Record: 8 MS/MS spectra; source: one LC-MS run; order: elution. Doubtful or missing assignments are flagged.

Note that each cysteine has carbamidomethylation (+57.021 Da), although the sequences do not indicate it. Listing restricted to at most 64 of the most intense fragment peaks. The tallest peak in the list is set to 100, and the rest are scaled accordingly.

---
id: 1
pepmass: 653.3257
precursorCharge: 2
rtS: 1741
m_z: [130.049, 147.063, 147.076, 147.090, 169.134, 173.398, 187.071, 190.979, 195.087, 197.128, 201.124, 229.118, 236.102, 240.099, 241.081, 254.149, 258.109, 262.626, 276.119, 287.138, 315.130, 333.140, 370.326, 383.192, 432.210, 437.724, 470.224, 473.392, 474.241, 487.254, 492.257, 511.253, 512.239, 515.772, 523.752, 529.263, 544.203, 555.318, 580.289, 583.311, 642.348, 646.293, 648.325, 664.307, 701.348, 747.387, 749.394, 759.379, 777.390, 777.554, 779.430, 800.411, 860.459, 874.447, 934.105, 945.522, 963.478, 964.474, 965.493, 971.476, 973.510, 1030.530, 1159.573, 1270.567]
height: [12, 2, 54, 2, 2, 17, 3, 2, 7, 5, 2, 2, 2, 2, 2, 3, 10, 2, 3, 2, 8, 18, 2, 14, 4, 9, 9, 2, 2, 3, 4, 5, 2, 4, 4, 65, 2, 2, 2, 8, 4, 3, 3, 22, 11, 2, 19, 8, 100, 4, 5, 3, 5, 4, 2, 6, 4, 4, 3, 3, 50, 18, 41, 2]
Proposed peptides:
#1 GHPSLGDIPVGEQ (0.99)
Backbone bonds with an ion: 8 of 12 | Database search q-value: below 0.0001 | Order not fixed by the main ion series: G1-H2, P3-L5, G6-D7
Assigned peaks:
m/z 130.05: y1-NH3+
m/z 147.08: y1+
m/z 169.13: internal PV-CO
m/z 187.07: internal GE
m/z 195.09: b2+
m/z 197.13: internal PV
m/z 201.12: internal SL
m/z 229.12: internal DI
m/z 254.15: internal PVG
m/z 258.11: y2-H2O+
m/z 276.12: y2+
m/z 315.13: y3-H2O+
m/z 333.14: y3+
m/z 383.19: internal GDIP
m/z 432.21: y4+
m/z 437.72: b9++
m/z 470.22: internal PSLGD
m/z 474.24: b5-H2O+
m/z 487.25: b10++
m/z 492.26: b5+
m/z 511.25: y5-H2O+
m/z 512.24: y5-NH3+
m/z 515.77: b11++
m/z 529.26: y5+
m/z 580.29: b12++
m/z 583.31: internal PSLGDI
m/z 642.35: y6+
m/z 646.29: b7-H2O+
m/z 664.31: b7+
m/z 749.39: a8+
m/z 759.38: b8-H2O+
m/z 777.39: b8+
m/z 874.45: b9+
m/z 945.52: a10+
m/z 973.51: b10+
m/z 1030.53: b11+
m/z 1159.57: b12+

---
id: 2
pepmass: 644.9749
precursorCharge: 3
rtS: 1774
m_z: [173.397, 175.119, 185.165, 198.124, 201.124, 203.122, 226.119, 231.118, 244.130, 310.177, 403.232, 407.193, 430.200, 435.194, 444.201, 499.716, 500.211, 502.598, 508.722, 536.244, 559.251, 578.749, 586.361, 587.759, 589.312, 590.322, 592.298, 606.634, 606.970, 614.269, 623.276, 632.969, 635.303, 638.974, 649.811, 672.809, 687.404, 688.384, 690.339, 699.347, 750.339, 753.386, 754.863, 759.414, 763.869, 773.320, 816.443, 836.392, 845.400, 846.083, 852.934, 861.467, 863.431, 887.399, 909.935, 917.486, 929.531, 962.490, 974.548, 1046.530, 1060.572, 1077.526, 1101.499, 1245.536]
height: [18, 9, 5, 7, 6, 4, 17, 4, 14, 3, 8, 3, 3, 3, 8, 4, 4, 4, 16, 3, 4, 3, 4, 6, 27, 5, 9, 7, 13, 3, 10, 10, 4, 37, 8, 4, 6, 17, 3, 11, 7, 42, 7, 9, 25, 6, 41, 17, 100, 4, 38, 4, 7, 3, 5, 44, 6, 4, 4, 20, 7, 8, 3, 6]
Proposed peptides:
#1 N[+0.9840]KYEVDHETGAVWLDR (0.99)
Backbone bonds with an ion: 14 of 15 | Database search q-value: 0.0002 | Order not fixed by the main ion series: L14-D15
Assigned peaks:
m/z 175.12: y1+
m/z 226.12: b2-H2O+
m/z 244.13: b2+
m/z 403.23: y3+
m/z 407.19: b3+
m/z 435.19: b7-H2O++
m/z 444.20: b7++
m/z 499.72: b8-H2O++
m/z 500.21: b8-NH3++
m/z 508.72: b8++
m/z 536.24: b4+
m/z 559.25: b9++
m/z 578.75: b10-H2O++
m/z 587.76: b10++
m/z 589.31: y4+
m/z 592.30: y10++
m/z 606.63: y15+++
m/z 606.97: y15+++ isotope
m/z 614.27: b11-H2O++
m/z 623.28: b11++
m/z 635.30: b5+
m/z 638.97: precursor-H2O+++
m/z 649.81: y11++
m/z 672.81: b12++
m/z 688.38: y5+
m/z 690.34: y12-H2O++
m/z 699.35: y12++
m/z 750.34: b6+
m/z 754.86: y13-H2O++
m/z 759.41: y6+
m/z 763.87: y13++
m/z 816.44: y7+
m/z 836.39: y14-H2O++
m/z 845.40: y14++
m/z 887.40: b7+
m/z 917.49: y8+
m/z 1046.53: y9+
m/z 1245.54: b11+

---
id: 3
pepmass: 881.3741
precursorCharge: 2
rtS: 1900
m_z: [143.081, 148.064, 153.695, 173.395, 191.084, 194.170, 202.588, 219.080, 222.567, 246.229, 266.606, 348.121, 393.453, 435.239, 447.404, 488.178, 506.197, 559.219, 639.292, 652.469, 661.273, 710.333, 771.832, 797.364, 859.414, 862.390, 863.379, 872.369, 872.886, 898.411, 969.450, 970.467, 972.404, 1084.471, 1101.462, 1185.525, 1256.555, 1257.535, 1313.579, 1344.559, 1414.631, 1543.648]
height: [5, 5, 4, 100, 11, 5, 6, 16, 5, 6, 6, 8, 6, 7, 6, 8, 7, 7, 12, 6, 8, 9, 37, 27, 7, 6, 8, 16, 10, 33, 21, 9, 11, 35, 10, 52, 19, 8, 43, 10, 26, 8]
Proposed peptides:
#1 SMQ[+0.9840]TGATDATSAFMEGR (0.99)
Backbone bonds with an ion: 11 of 16 | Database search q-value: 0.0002 | Order not fixed by the main ion series: S1-M2, F13-R17
Assigned peaks:
m/z 191.08: a2+
m/z 219.08: b2+
m/z 348.12: b3+
m/z 488.18: b5-H2O+
m/z 506.20: b5+
m/z 559.22: b6-H2O+
m/z 639.29: y5+
m/z 710.33: y6+
m/z 797.36: y7+
m/z 872.37: precursor-H2O++
m/z 898.41: y8+
m/z 969.45: y9+
m/z 1084.47: y10+
m/z 1185.53: y11+
m/z 1256.56: y12+
m/z 1313.58: y13+
m/z 1414.63: y14+
m/z 1543.65: y15+

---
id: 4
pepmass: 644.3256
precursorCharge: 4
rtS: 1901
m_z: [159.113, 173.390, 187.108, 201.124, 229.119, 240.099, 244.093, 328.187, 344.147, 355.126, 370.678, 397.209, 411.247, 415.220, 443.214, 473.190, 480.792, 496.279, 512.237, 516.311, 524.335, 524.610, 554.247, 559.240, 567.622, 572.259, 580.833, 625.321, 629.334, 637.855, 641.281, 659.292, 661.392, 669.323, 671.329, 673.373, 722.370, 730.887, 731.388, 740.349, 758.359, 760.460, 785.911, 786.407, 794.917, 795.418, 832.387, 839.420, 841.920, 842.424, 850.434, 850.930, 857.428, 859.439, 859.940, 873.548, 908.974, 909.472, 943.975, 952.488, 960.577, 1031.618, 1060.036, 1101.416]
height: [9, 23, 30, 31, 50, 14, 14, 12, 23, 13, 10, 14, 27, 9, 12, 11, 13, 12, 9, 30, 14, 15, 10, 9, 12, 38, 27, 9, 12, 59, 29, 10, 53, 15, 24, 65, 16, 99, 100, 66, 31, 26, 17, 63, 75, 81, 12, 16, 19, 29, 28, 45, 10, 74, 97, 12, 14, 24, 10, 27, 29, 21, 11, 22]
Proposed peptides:
#1 VEVEDVSVQ[+0.9840]QDANEASLVHIHVR (0.70)
#2 VEVEDVSVQQ[+0.9840]DANEASLVHIHVR (0.30)
Too few site-determining ions to place the modification firmly.
Assigned peaks (first sequence):
m/z 159.11: internal VS-CO
m/z 187.11: internal VS
m/z 201.12: a2+
m/z 229.12: b2+
m/z 244.09: internal QD
m/z 328.19: b3+
m/z 344.15: internal VED
m/z 411.25: y3+
m/z 415.22: internal VSVQ[+0.9840]
m/z 443.21: internal VEDV
m/z 473.19: internal EVED
m/z 480.79: y8++
m/z 516.31: y9++
m/z 524.34: y4+
m/z 554.25: b5-H2O+
m/z 572.26: b5+
m/z 580.83: y10++
m/z 637.86: y11++
m/z 661.39: y5+
m/z 671.33: b6+
m/z 673.37: y12++
m/z 722.37: y13-NH3++
m/z 730.89: y13++
m/z 731.39: y13++ isotope
m/z 740.35: b7-H2O+
m/z 758.36: b7+
m/z 760.46: y6+
m/z 785.91: y14-H2O++
m/z 786.41: y14-NH3++
m/z 794.92: y14++
m/z 795.42: y14++ isotope
m/z 839.42: b8-H2O+
m/z 850.43: y15-H2O++
m/z 850.93: y15-NH3++
m/z 857.43: b8+
m/z 859.44: y15++
m/z 859.94: y15++ isotope
m/z 873.55: y7+
m/z 908.97: y16++
m/z 909.47: y16++ isotope
m/z 943.98: y17-NH3++
m/z 952.49: y17++
m/z 960.58: y8+
m/z 1031.62: y9+

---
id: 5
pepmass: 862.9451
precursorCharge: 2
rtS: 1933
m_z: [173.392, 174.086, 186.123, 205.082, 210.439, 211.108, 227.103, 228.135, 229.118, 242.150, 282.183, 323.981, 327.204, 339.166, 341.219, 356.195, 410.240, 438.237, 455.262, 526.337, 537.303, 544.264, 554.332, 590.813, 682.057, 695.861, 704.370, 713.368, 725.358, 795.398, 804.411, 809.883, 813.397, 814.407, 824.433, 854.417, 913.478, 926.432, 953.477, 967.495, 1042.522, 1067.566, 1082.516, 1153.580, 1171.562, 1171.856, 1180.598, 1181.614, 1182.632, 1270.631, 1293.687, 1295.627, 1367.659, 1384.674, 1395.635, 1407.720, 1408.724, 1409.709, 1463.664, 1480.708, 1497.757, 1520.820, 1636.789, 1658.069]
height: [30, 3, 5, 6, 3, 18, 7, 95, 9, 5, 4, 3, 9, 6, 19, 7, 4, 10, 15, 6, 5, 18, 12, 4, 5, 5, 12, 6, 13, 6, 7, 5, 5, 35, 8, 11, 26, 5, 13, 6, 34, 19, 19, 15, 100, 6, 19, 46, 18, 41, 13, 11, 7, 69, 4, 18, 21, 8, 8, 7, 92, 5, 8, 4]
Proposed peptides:
#1 VQLNVEEVRNPELDA (0.99)
Backbone bonds with an ion: 10 of 14 | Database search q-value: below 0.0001 | Order not fixed by the main ion series: V1-Q2, R9-N10, P11-E12, D14-A15
Assigned peaks:
m/z 205.08: y2+
m/z 211.11: b2-NH3+
m/z 227.10: internal PE
m/z 228.14: b2+
m/z 229.12: internal VE
m/z 242.15: internal QL
m/z 327.20: internal LNV
m/z 341.22: b3+
m/z 356.20: internal QLN
m/z 438.24: b4-NH3+
m/z 455.26: b4+
m/z 526.34: a5+
m/z 537.30: b5-NH3+
m/z 544.26: y5+
m/z 554.33: b5+
m/z 695.86: b12-NH3++
m/z 704.37: b12++
m/z 795.40: b7-NH3+
m/z 804.41: y14-H2O++
m/z 814.41: y7+
m/z 913.48: y8+
m/z 1042.52: y9+
m/z 1171.56: y10+
m/z 1270.63: y11+
m/z 1367.66: y12-NH3+
m/z 1384.67: y12+
m/z 1407.72: b12+
m/z 1408.72: b12+ isotope
m/z 1497.76: y13+
m/z 1520.82: b13+

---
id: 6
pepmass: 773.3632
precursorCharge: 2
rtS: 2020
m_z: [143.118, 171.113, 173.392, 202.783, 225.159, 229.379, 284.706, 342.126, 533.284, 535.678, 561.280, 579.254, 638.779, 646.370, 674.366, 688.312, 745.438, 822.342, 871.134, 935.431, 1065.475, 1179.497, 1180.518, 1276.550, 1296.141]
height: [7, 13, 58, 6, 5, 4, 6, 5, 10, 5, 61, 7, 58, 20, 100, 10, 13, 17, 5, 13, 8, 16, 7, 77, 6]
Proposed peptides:
#1 GIVPDELNEDW[+31.9898]AR (0.85)
Backbone bonds with an ion: 6 of 12 | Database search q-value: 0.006 | Order not fixed by the main ion series: G1-I2, D5-E6, N8-E9, D10-R13
Assigned peaks:
m/z 143.12: a2+
m/z 171.11: b2+
m/z 579.25: y4+
m/z 638.78: y10++
m/z 688.31: y11++
m/z 822.34: y6+
m/z 935.43: y7+
m/z 1065.48: b10-NH3+
m/z 1179.50: y9+
m/z 1276.55: y10+

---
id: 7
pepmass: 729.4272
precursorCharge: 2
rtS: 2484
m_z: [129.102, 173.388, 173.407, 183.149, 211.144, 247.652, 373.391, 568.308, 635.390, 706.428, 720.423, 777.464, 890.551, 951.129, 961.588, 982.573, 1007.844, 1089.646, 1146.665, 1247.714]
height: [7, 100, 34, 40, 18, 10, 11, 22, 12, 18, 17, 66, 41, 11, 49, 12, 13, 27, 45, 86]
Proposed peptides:
#1 PITGQAIAAFVTLR (0.99)
Backbone bonds with an ion: 8 of 13 | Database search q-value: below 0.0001 | Order not fixed by the main ion series: P1-I2, F10-R14
Assigned peaks:
m/z 183.15: a2+
m/z 211.14: b2+
m/z 568.31: b6+
m/z 635.39: y5+
m/z 706.43: y6+
m/z 720.42: precursor-H2O++
m/z 777.46: y7+
m/z 890.55: y8+
m/z 961.59: y9+
m/z 1089.65: y10+
m/z 1146.67: y11+
m/z 1247.71: y12+

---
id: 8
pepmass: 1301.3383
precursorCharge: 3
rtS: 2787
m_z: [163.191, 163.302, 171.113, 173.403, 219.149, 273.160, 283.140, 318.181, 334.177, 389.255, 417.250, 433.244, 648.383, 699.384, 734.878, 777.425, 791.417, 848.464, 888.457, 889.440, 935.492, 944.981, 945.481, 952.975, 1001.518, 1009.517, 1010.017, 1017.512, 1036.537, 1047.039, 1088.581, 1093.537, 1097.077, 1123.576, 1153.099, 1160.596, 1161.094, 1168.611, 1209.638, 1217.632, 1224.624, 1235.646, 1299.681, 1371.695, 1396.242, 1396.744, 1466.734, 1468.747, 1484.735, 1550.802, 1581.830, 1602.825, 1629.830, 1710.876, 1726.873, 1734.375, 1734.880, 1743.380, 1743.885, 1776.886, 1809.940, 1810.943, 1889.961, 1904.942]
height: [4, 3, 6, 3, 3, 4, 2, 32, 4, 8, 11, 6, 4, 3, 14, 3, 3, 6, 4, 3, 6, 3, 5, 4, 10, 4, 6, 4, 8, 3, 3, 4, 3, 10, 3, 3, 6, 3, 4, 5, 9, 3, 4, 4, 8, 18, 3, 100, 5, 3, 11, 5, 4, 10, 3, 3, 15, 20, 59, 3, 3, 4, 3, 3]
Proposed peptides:
#1 AVFVPNASYSGP[+15.9949]VKPSLSQFVELPFTSTSAEFNVLR (0.15)
#2 AVFVPNASYSGPVKP[+15.9949]SLSQFVELPFTSTSAEFNVLR (0.15)
Too few site-determining ions to place the modification firmly.
Assigned peaks (first sequence):
m/z 171.11: b2+
m/z 283.14: internal PNA
m/z 318.18: b3+
m/z 389.26: a4+
m/z 417.25: b4+
m/z 648.38: y5+
m/z 699.38: b7+
m/z 734.88: y13++
m/z 777.43: y6+
m/z 791.42: y14++
m/z 848.46: y7+
m/z 935.49: y8+
m/z 1036.54: y9+
m/z 1047.04: b20++
m/z 1093.54: b11+
m/z 1123.58: y10+
m/z 1161.09: b22++
m/z 1217.63: b23++
m/z 1224.62: y11+
m/z 1371.70: y12+
m/z 1396.24: y25-H2O++
m/z 1396.74: y25-NH3++
m/z 1468.75: y13+
m/z 1581.83: y14+
m/z 1710.88: y15+
m/z 1734.38: y32-H2O++
m/z 1734.88: y32-NH3++
m/z 1743.38: y32++
m/z 1743.89: y32++ isotope
m/z 1809.94: y16+
m/z 1810.94: y16+ isotope

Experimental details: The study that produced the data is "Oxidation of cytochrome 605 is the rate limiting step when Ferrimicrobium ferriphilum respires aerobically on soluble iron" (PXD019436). Sample species: Ferrimicrobium acidiphilum DSM 19497. Conditions of this sample: run type: fraction series; strain: DSM 19497; material: cells; fraction: basic reverse phase fraction 06. Peptides were generated by digestion with trypsin. Fragmentation: HCD; instrument: Orbitrap Fusion.